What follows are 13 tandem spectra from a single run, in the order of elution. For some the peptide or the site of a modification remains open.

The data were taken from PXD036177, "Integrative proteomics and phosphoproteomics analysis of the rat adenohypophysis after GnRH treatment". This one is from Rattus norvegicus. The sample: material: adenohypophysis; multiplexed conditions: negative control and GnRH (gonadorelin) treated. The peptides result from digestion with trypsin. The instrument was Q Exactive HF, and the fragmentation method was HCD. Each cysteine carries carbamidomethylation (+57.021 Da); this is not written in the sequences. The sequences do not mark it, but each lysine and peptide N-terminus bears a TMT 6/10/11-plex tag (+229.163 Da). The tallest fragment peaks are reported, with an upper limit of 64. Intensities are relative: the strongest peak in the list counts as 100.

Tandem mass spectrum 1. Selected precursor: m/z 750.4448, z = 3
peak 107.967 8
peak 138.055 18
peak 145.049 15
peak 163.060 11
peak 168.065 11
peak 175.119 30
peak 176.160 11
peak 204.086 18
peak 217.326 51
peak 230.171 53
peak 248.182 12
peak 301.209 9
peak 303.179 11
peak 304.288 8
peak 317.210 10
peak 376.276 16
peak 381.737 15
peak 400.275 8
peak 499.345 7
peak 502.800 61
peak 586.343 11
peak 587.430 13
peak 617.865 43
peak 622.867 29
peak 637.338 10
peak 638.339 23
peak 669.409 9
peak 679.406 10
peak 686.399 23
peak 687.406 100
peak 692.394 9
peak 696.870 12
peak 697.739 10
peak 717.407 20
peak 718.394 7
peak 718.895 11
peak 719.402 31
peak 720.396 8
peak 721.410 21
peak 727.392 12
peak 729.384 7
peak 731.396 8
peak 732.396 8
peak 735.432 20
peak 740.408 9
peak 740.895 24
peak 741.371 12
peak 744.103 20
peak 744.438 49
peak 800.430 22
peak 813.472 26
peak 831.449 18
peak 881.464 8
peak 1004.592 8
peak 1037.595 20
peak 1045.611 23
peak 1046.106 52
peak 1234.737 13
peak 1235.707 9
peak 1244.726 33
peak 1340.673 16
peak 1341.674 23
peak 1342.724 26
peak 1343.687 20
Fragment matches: y1 at 175.119, y4++ at 381.737, y6 at 1004.592, y6++ at 502.800, y13++ at 831.449, b1 at 587.430, b8 at 1244.726, b8++ at 622.867, b9++ at 679.406, b13++ at 1037.595, prec-H2O+++ at 744.103, prec-NH3+++ at 744.438, intact tag at 230.171
Candidate: KGPSTVTDLEETKR with an M+1 precursor, low

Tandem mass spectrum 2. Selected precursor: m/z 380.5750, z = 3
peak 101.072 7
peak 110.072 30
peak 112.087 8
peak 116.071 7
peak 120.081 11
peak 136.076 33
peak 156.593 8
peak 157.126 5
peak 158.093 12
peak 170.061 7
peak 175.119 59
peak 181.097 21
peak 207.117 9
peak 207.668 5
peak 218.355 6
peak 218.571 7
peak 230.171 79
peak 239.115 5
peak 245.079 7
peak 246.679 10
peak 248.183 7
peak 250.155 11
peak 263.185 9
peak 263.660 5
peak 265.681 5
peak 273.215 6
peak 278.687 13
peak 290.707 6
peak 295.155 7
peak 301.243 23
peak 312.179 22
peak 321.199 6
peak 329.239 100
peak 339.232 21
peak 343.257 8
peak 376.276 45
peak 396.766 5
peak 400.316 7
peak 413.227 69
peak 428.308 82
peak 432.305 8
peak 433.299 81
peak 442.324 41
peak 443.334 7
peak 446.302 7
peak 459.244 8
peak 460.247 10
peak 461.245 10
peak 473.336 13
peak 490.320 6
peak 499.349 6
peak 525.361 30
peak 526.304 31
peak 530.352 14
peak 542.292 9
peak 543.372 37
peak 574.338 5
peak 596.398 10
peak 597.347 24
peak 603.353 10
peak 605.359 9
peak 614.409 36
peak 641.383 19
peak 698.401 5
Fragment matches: y1 at 175.119, y2 at 312.179, y2++ at 156.593, y3 at 413.227, y3++ at 207.117, y4++ at 263.660, y5 at 597.347, y6 at 698.401, b1 at 329.239, b2 at 442.324, b3 at 543.372, b4 at 614.409, y1-NH3 at 158.093, y2-NH3 at 295.155, b3-H2O at 525.361, b4-H2O at 596.398, a1 at 301.243, internal-TH at 239.115, imm H at 110.072, imm R-NH3 at 112.087, intact tag at 230.171
Candidate: VITALTHR, very high
Cleavages seen: 7 of 7 | Protein's organism: Rattus norvegicus | Stretches of unproven order: none

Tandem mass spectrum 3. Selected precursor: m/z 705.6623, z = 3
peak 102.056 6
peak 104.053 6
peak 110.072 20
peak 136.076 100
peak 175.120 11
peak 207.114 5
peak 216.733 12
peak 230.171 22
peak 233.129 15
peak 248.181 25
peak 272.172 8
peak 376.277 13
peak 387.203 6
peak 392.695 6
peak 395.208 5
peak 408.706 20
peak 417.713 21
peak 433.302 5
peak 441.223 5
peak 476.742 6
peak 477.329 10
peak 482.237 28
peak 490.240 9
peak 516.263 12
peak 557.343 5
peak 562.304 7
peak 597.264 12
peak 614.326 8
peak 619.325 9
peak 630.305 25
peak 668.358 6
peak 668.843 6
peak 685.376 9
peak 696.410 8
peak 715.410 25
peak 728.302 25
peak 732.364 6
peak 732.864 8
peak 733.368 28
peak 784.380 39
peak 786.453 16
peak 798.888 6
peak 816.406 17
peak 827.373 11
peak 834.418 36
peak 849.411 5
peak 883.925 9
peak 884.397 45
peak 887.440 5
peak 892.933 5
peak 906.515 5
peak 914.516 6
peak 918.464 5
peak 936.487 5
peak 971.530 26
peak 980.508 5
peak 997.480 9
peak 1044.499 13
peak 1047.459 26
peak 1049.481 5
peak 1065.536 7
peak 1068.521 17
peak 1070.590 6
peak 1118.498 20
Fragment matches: y1 at 175.120, y3 at 395.208, y4 at 482.237, y5 at 597.264, y6 at 728.302, y7 at 827.373, y8 at 884.397, y9 at 1047.459, y10 at 1118.498, b4 at 562.304, b5 at 619.325, b6 at 733.368, b7 at 834.418, b8 at 997.480, b9 at 1068.521, b7-H2O at 816.406, imm M at 104.053, imm Y at 136.076, intact tag at 230.171
Candidate: STGSGNTYAYGVMDSGYR, very high
Cleavages seen: 13 of 17 | Protein's organism: Rattus norvegicus | Stretches of unproven order: S1-S4, G16-Y17

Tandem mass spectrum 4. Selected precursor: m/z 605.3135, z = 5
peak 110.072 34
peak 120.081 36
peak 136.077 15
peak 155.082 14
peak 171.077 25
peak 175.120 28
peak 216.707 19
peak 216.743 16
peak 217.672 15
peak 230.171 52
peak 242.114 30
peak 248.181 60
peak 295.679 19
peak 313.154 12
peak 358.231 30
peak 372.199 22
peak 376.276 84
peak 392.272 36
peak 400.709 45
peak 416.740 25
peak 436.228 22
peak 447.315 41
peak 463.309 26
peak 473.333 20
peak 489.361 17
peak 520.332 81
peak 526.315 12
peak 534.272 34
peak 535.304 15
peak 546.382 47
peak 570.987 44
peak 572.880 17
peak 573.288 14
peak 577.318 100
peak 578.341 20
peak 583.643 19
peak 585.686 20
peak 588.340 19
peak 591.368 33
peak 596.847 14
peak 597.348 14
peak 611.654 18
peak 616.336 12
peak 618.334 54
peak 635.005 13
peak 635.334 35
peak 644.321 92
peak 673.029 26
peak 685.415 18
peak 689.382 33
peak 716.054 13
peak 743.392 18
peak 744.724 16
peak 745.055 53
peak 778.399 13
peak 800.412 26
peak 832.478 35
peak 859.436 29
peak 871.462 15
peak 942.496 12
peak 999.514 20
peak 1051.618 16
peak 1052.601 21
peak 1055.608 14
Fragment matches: nothing assigned
Candidate: none found

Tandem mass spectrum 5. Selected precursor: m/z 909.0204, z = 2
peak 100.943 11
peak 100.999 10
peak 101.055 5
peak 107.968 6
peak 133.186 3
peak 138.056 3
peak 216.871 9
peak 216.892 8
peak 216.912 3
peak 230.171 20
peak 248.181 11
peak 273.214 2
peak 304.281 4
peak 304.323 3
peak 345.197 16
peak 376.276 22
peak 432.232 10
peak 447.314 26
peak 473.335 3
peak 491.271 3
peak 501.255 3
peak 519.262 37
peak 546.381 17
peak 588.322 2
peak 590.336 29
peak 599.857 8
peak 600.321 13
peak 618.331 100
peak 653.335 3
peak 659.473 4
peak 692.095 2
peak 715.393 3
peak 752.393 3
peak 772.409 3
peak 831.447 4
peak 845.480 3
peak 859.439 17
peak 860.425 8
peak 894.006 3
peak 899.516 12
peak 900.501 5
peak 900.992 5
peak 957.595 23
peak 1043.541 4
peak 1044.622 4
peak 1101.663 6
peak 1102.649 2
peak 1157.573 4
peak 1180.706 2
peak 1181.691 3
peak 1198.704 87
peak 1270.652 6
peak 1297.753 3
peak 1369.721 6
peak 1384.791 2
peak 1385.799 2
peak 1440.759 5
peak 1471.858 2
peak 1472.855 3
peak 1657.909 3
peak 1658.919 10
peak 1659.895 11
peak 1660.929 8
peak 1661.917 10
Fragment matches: y1 at 376.276, y2 at 447.314, y3 at 546.381, y4 at 659.473, y7 at 957.595, y8 at 1044.622, y9 at 1101.663, y10 at 1198.704, y10++ at 599.857, y11 at 1297.753, y12 at 1384.791, y13 at 1471.858, b1 at 345.197, b2 at 432.232, b3 at 519.262, b4 at 618.331, b5 at 715.393, b6 at 772.409, b7 at 859.439, b9 at 1043.541, b10 at 1157.573, b11 at 1270.652, b12 at 1369.721, b13 at 1440.759, y10-H2O at 1180.706, y10-NH3 at 1181.691, b3-H2O at 501.255, b4-H2O at 600.321, a3 at 491.271, a4 at 590.336, a7 at 831.447, prec-H2O++ at 899.516, intact tag at 230.171, y12 isotope at 1385.799, y13 isotope at 1472.855
Candidate: DSSVPGSPSNIVAK with an M+1 precursor, very high
Cleavages seen: 12 of 13 | Protein's organism: Rattus norvegicus | Stretches of unproven order: P8-S9

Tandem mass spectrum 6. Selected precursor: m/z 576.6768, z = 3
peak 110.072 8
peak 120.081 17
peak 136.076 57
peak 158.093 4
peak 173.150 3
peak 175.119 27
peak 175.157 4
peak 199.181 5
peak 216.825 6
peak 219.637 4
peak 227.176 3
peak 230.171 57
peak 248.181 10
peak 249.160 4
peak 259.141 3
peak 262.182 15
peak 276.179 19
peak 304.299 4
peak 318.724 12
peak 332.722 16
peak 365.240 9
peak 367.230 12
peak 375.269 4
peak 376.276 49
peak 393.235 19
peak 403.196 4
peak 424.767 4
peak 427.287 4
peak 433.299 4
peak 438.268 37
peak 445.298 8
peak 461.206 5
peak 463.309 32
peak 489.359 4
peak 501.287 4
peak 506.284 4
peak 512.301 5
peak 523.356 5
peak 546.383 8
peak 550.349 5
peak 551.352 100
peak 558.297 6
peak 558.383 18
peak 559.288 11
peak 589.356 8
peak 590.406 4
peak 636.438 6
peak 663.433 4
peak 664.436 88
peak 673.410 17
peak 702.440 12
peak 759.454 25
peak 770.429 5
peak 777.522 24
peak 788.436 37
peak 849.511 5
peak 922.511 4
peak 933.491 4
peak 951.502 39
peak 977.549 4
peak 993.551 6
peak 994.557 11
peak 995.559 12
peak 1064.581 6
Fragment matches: y1 at 376.276, y2 at 445.298, y3 at 558.383, y4 at 673.410, y5 at 788.436, y6 at 951.502, y7 at 1064.581, b1 at 367.230, b2 at 438.268, b2++ at 219.637, b3 at 551.352, b3++ at 276.179, b4 at 664.436, b4++ at 332.722, b5 at 777.522, y2-H2O at 427.287, y5-H2O at 770.429, y6-H2O at 933.491, a3 at 523.356, a4 at 636.438, internal-LI-CO at 199.181, internal-LI at 227.176, imm H at 110.072, imm Y at 136.076, intact tag at 230.171
Candidate: HALIIYDDLS[-18.0106]K, moderate

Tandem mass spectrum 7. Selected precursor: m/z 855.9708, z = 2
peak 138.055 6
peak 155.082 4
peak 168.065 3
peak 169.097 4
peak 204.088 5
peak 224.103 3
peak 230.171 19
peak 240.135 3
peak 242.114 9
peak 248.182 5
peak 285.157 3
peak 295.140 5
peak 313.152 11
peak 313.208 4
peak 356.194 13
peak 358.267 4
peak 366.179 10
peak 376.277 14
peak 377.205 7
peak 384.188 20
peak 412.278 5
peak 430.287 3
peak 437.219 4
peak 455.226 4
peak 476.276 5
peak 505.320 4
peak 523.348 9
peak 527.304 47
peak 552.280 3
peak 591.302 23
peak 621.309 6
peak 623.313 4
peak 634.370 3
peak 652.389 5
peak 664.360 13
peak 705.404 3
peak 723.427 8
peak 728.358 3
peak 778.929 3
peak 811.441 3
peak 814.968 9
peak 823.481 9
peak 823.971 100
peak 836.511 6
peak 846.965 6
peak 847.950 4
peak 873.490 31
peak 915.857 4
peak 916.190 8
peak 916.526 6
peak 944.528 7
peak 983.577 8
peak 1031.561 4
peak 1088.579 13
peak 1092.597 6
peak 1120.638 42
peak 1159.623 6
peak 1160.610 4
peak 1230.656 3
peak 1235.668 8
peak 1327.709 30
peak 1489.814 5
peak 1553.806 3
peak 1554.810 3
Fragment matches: y1 at 376.277, y2 at 523.348, y3 at 652.389, y4 at 723.427, y5 at 836.511, y6 at 983.577, y7 at 1120.638, y8 at 1235.668, b1 at 377.205, b2 at 476.276, b3 at 591.302, b4 at 728.358, y1-H2O at 358.267, b2-CH4SO at 412.278, b3-CH4SO at 527.304, b4-CH4SO at 664.360, prec-CH4SO++ at 823.971, prec-H2O++ at 846.965, intact tag at 230.171
Candidate: M[+15.9949]VN[+0.9840]HFIAEFK, very high
Cleavages seen: 9 of 9 | Stretches of unproven order: none

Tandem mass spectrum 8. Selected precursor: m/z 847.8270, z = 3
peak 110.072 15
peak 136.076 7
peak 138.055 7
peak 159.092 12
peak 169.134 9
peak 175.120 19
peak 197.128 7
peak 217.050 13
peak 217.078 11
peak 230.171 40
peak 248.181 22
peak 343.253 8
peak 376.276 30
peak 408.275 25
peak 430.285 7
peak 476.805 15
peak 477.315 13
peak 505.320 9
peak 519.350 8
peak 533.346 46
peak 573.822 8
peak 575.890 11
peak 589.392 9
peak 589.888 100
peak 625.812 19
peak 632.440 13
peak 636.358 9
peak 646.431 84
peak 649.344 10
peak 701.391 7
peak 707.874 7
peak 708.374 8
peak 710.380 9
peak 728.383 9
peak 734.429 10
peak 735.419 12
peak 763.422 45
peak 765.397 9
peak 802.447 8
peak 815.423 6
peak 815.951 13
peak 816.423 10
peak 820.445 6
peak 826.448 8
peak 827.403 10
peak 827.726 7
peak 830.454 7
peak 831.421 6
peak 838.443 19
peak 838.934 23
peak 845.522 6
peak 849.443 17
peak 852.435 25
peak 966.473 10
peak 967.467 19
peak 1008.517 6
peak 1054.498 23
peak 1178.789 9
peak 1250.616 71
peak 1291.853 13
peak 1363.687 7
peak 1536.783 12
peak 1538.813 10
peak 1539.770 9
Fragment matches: y1 at 376.276, y2 at 505.320, y3 at 636.358, y4 at 765.397, y5 at 852.435, y6 at 967.467, y7 at 1054.498, y9 at 1250.616, y9++ at 625.812, y10 at 1363.687, b1 at 343.253, b3++ at 408.275, b4++ at 476.805, b5++ at 533.346, b6++ at 589.888, b7 at 1291.853, b7++ at 646.431, b11++ at 845.522, internal-PV-CO at 169.134, internal-PV at 197.128, imm H at 110.072, intact tag at 230.171
Candidate: LKDHLLIPVSN[+0.9840]SEMEK, very high
Cleavages seen: 13 of 15 | Protein's organism: Rattus norvegicus | Stretches of unproven order: K2-D3, P8-V9

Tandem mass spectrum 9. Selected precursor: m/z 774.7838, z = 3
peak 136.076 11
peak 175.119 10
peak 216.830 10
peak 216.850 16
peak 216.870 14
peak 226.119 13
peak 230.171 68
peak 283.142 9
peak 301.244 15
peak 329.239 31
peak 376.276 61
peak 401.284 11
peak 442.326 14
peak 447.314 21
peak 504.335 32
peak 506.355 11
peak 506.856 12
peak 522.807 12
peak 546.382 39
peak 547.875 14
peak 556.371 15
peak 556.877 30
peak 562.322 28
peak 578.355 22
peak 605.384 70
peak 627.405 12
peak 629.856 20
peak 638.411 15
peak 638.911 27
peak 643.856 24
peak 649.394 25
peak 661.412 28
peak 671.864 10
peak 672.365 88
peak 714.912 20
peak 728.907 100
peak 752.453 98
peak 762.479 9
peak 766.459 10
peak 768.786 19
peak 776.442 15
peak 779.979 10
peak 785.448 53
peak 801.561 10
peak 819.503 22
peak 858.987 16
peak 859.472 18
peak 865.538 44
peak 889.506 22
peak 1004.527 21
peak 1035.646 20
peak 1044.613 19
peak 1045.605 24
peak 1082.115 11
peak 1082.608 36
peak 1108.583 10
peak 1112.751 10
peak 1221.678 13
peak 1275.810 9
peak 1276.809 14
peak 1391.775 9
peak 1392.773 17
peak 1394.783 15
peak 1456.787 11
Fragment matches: y1 at 376.276, y2 at 504.335, y3 at 605.384, y4 at 752.453, y5 at 865.538, y7 at 1035.646, b5++ at 562.322, b6++ at 643.856, b7++ at 672.365, b8++ at 728.907, b9++ at 785.448, b10++ at 858.987, b9-H2O++ at 776.442, imm Y at 136.076, intact tag at 230.171
Candidate: YKVCNYGLIFTQK with an M+1 precursor, very high
Cleavages seen: 8 of 12 | Protein's organism: Rattus norvegicus | Stretches of unproven order: Y1-N5

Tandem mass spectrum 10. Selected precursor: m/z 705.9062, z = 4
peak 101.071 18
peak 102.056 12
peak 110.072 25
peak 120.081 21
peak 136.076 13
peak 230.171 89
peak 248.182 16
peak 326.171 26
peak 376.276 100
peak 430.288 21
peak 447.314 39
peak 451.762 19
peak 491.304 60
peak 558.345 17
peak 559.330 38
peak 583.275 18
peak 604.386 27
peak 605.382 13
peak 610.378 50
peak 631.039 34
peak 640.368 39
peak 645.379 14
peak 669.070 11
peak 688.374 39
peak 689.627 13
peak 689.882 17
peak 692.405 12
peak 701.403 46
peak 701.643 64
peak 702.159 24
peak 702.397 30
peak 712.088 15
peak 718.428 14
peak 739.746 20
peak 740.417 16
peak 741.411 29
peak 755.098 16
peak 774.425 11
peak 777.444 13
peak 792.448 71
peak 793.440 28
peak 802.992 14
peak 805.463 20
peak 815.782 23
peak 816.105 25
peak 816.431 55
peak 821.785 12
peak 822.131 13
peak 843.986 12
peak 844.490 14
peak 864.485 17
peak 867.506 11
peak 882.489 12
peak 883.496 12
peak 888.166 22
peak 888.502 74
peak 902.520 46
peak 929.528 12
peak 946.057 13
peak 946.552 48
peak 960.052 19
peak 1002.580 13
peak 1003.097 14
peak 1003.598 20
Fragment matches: nothing assigned
Candidate: unknown

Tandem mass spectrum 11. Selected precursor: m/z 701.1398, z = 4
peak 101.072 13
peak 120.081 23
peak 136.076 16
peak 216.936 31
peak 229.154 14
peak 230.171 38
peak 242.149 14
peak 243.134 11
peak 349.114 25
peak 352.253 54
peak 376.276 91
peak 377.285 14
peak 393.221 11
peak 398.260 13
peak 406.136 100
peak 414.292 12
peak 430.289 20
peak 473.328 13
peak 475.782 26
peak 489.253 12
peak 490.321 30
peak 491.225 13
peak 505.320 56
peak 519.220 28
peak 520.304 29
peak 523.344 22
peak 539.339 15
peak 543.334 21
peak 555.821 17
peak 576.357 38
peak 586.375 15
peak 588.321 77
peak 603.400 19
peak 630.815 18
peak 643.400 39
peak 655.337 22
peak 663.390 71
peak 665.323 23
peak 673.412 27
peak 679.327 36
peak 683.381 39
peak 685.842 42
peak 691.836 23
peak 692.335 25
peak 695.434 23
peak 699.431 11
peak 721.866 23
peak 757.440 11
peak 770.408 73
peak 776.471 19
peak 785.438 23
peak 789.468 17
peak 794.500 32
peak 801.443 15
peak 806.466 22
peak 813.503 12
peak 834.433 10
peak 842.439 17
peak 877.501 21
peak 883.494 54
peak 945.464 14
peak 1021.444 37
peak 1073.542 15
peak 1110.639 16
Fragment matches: y1 at 376.276, y2 at 505.320, y3 at 576.357, y4 at 663.390, y5 at 776.471, b2 at 414.292, b3 at 543.334, b5 at 785.438, b6 at 945.464, a5 at 757.440, imm Q at 101.072, intact tag at 230.171
Candidate: ALENQCQQQIQLIEVLSAEK with an M+1 precursor, very high
Cleavages seen: 9 of 19 | Protein's organism: Rattus norvegicus | Stretches of unproven order: A1-L2, N4-Q5, Q7-V15

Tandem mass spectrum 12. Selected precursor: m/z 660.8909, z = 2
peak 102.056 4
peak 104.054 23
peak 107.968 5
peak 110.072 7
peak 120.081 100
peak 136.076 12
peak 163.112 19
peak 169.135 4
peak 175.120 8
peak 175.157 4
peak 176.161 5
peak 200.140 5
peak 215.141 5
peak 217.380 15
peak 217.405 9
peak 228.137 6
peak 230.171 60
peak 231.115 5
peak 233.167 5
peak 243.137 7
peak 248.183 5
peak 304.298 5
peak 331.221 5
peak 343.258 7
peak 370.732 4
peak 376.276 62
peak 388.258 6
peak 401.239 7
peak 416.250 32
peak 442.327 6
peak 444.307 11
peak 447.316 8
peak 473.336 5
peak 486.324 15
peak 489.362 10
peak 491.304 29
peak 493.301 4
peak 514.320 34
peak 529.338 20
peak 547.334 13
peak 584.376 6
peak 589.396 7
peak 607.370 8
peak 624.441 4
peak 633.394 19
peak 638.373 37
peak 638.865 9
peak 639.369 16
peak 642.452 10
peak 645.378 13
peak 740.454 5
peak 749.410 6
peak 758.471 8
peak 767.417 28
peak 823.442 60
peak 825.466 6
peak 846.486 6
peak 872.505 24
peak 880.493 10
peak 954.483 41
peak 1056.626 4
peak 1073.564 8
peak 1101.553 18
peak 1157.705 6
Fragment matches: b1 at 331.221, b2 at 444.307, b4 at 645.378, b5 at 758.471, b6 at 872.505, b8 at 1056.626, b5-H2O at 740.454, imm F at 120.081, intact tag at 230.171
Candidate: TLNSINIAVF, moderate

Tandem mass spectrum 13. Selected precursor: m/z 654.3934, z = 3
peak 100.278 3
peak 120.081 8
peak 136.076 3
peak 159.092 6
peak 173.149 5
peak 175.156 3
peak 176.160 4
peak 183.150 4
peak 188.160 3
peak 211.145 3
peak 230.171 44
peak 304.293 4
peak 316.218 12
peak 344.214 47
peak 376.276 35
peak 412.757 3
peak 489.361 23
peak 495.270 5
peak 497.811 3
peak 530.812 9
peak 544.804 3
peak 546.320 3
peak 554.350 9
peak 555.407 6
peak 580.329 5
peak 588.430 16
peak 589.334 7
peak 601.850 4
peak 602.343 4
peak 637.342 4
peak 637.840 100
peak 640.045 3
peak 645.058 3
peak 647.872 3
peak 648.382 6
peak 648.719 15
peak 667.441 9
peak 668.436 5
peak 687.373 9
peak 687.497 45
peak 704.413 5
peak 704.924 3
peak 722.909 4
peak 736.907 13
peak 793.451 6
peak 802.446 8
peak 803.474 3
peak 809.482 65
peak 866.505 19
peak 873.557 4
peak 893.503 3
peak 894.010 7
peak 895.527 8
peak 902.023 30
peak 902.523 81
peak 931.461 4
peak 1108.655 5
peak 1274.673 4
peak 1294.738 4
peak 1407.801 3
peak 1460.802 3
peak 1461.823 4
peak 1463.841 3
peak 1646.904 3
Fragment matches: y1 at 376.276, y2 at 489.361, y3 at 588.430, y4 at 687.497, y5++ at 412.757, y7++ at 497.811, y8 at 1108.655, y9 at 1294.738, y9++ at 647.872, y10++ at 704.413, y12++ at 809.482, b1 at 344.214, b3 at 554.350, b4 at 667.441, b9 at 1274.673, y8-NH3++ at 546.320, a1 at 316.218, prec-NH3+++ at 648.719, internal-PI-CO at 183.150, internal-PI at 211.145, imm W at 159.092, intact tag at 230.171
Candidate: NPILWNVADVVIK with a sodium ion in place of a proton (+21.982 Da) (unlocalised), high
Protein's organism: Rattus norvegicus